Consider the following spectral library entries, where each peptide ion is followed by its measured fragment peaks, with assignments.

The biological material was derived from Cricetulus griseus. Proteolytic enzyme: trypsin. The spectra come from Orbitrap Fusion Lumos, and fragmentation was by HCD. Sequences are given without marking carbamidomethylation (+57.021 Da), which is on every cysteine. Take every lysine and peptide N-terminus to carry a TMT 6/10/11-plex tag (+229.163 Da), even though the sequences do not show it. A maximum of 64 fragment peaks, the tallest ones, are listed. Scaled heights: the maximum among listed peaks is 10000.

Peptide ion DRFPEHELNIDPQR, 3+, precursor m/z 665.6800
1) [400.230,10000] y3
2) [684.349,3462] b9²⁺
3) [570.786,3037] b7²⁺
4) [798.405,2854] b11²⁺
5) [175.119,2534] y1
6) [230.170,2063] whole tag
7) [506.264,1624] b6²⁺
8) [857.435,1483] b5-NH3
9) [627.328,1372] b8²⁺
10) [556.789,1353]
11) [492.267,1230]
12) [383.204,1202] y3-NH3
13) [437.735,1199] b5²⁺
14) [562.272,1072] b7-NH3²⁺
15) [497.751,980] b6-NH3²⁺
16) [855.468,925] y7
17) [631.340,872] b3-NH3
18) [733.436,856]
19) [178.263,837]
20) [226.119,757] int. PQ
21) [423.737,747]
22) [874.462,720] b5
23) [468.293,570]
24) [1441.683,566]
25) [636.383,553]
26) [675.838,551] b9-NH3²⁺
27) [251.153,544] b2²⁺
28) [382.220,535] y3-H2O
29) [984.511,506] y8
30) [1438.677,504]
31) [742.384,503] y6
32) [726.894,479]
33) [1440.685,475]
34) [248.181,474]
35) [670.352,466]
36) [546.352,465]
37) [789.893,452] b11-NH3²⁺
38) [613.330,449]
39) [345.198,442] b1
40) [227.066,431]
41) [740.891,428] b10²⁺
42) [656.916,399]
43) [545.851,397]
44) [602.335,397]
45) [1251.611,390]
46) [366.178,374]
47) [286.151,373] y2-NH3
48) [313.162,372]
49) [501.298,357] b2
50) [846.466,342] a5
51) [451.266,320]
52) [724.929,315]
53) [789.399,310] b11-H2O²⁺
54) [483.754,297] y8-H2O²⁺
55) [1121.569,291] y9
56) [1175.746,288]
57) [417.125,287]
58) [1172.733,275]
59) [459.277,265]
60) [343.255,261]
61) [675.343,258] b9-H2O²⁺
62) [288.083,257]
63) [484.271,257] b2-NH3
64) [829.441,255]
Confidence: 0.99

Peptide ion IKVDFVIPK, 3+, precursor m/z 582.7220
1) [457.807,10000] b4²⁺
2) [473.328,9722] y2
3) [230.170,5068] whole tag
4) [531.342,4072] b5²⁺
5) [580.876,3459] b6²⁺
6) [376.276,2272] y1
7) [566.879,2026]
8) [796.520,1682]
9) [1009.641,1625]
10) [343.255,1608] b1
11) [1006.632,1523]
12) [1160.744,1440] b6
13) [315.260,1238] a1
14) [1061.676,1227] b5
15) [586.413,1172] y3
16) [914.608,1133] b4
17) [821.509,1016]
18) [637.418,941] b7²⁺
19) [832.550,934] y5
20) [794.516,923]
21) [795.517,923]
22) [1005.629,919]
23) [457.306,871]
24) [350.760,739] b2²⁺
25) [319.210,732]
26) [447.313,673]
27) [517.345,666]
28) [760.490,666]
29) [1273.828,665] b7
30) [604.366,664]
31) [237.168,591] y2²⁺
32) [674.440,569]
33) [702.456,541] y8²⁺
34) [178.259,538]
35) [717.450,505]
36) [1132.750,495] a6
37) [1119.710,487]
38) [490.323,471]
39) [386.297,463]
40) [315.203,460]
41) [317.203,449]
42) [934.593,433]
43) [758.484,399]
44) [756.482,387]
45) [788.487,378]
46) [421.815,371]
47) [472.326,365]
48) [1004.620,351]
49) [580.380,349]
50) [623.421,343]
51) [530.843,342]
52) [560.397,336]
53) [336.763,334]
54) [400.294,333] b3²⁺
55) [758.998,323]
56) [947.576,323] y6
57) [1117.704,319]
58) [173.150,306]
59) [1033.682,298] a5
60) [1437.912,283]
61) [685.482,274] y4
62) [1003.622,266]
63) [1002.619,264]
64) [175.156,260]
Confidence: 0.99

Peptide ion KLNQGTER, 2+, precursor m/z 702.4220
1) [1246.711,10000]
2) [1248.722,7928]
3) [693.909,6359] precursor-NH3²⁺
4) [1245.712,3739]
5) [175.119,3672] y1
6) [230.170,3596] whole tag
7) [178.264,2660]
8) [672.407,2652]
9) [1231.698,2473]
10) [1229.697,2386]
11) [587.429,1999] b1
12) [1174.675,1593]
13) [1228.689,1570]
14) [615.366,1550] b7²⁺
15) [624.372,1482]
16) [178.257,1374]
17) [817.417,1283] y7
18) [693.417,1249] precursor-H2O²⁺
19) [814.555,1194] b3
20) [680.410,1152]
21) [536.848,1028]
22) [550.845,921] b6²⁺
23) [1201.727,897]
24) [704.333,860] y6
25) [500.322,808] b5²⁺
26) [462.230,797] y4
27) [1186.678,797]
28) [457.813,731]
29) [471.810,719] b4²⁺
30) [601.370,673]
31) [1072.595,659]
32) [1100.684,606] b6
33) [687.307,604] y6-NH3
34) [942.613,598] b4
35) [700.512,593] b2
36) [559.434,580] a1
37) [1074.610,571]
38) [407.781,564]
39) [1188.688,550]
40) [1202.687,546]
41) [685.396,540]
42) [156.123,530]
43) [1204.693,525]
44) [999.636,522] b5
45) [158.136,500]
46) [623.860,496]
47) [590.290,490] y5
48) [304.162,490] y2
49) [248.181,479]
50) [1185.684,476]
51) [671.403,467]
52) [684.904,457]
53) [914.620,452] a4
54) [1090.609,439]
55) [430.300,434]
56) [1093.613,433]
57) [1092.624,412]
58) [1211.667,409]
59) [155.126,399]
60) [1157.647,392]
61) [614.847,379]
62) [173.150,376]
63) [1214.675,370]
64) [1213.681,343]
Confidence: 0.99

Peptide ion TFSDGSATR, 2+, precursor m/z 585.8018
1) [491.258,10000] y5
2) [230.170,8028] whole tag
3) [680.345,5115] b4
4) [175.119,5067] y1
5) [1016.477,4881]
6) [824.397,3762] b6
7) [248.181,3403]
8) [178.259,3135]
9) [1013.470,3042]
10) [1012.473,2893]
11) [840.383,2466] y8
12) [895.434,2391] b7
13) [737.366,1985] b5
14) [259.140,1927] y2-NH3
15) [941.432,1876]
16) [576.796,1803] precursor-H2O²⁺
17) [331.218,1735] b1
18) [796.403,1506] a6
19) [693.316,1427] y7
20) [478.287,1322] b2
21) [323.926,1208]
22) [563.788,1205]
23) [806.387,1172] b6-H2O
24) [158.092,1117] y1-NH3
25) [303.223,1097] a1
26) [998.461,1065]
27) [867.440,1005] a7
28) [188.160,843]
29) [565.319,794] b3
30) [178.266,791]
31) [322.918,775]
32) [995.452,747]
33) [376.276,744]
34) [173.149,742]
35) [473.245,725] y5-H2O
36) [606.284,717] y6
37) [546.895,624]
38) [186.153,591]
39) [877.427,585] b7-H2O
40) [525.298,567]
41) [330.178,552] y3-NH3
42) [175.156,540]
43) [276.167,510] y2
44) [144.077,483]
45) [173.092,464] int. AT
46) [287.192,460]
47) [447.232,451]
48) [810.420,451]
49) [474.229,423] y5-NH3
50) [403.698,376]
51) [341.147,375]
52) [340.929,362]
53) [120.081,349] imm F
54) [608.359,337]
55) [537.322,334] a3
56) [241.129,327]
57) [662.332,322] b4-H2O
58) [999.450,301]
59) [638.384,294]
60) [155.126,293]
61) [507.792,290]
62) [242.113,288]
63) [923.421,287]
64) [972.450,285]
Confidence: 0.99

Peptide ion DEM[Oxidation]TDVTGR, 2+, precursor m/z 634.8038
1) [602.804,10000] precursor-CH4SO²⁺
2) [773.352,2754] b5-CH4SO
3) [178.260,2435]
4) [432.256,2068] y4
5) [446.245,851] a2
6) [860.411,824] y8-CH4SO
7) [1050.483,812]
8) [547.283,803] y5
9) [1047.475,748]
10) [559.786,702]
11) [345.197,699] b1
12) [175.119,611] y1
13) [230.170,530] whole tag
14) [627.291,496]
15) [1049.487,465]
16) [580.792,448]
17) [316.161,444] y3-NH3
18) [731.368,442] y7-CH4SO
19) [656.300,390]
20) [474.240,389] b2
21) [317.202,334] a1
22) [872.422,325] b6-CH4SO
23) [158.092,318] y1-NH3
24) [1046.477,310]
25) [593.798,293]
26) [215.114,291] y2-NH3
27) [648.330,287] y6
28) [837.349,284] b5
29) [975.438,281]
30) [625.799,275] precursor-H2O²⁺
31) [273.212,196]
32) [557.278,193] b3-CH4SO
33) [232.140,183] y2
34) [445.261,178]
35) [248.181,168]
36) [1032.462,167]
37) [604.312,165]
38) [388.240,165]
39) [842.399,157]
40) [333.189,150] y3
41) [936.417,150] b6
42) [379.786,142]
43) [631.305,141] y6-NH3
44) [250.987,125]
45) [560.817,123]
46) [589.574,123]
47) [730.868,116]
48) [171.519,104]
49) [185.009,102]
50) [208.006,101]
51) [240.374,100]
Confidence: 0.99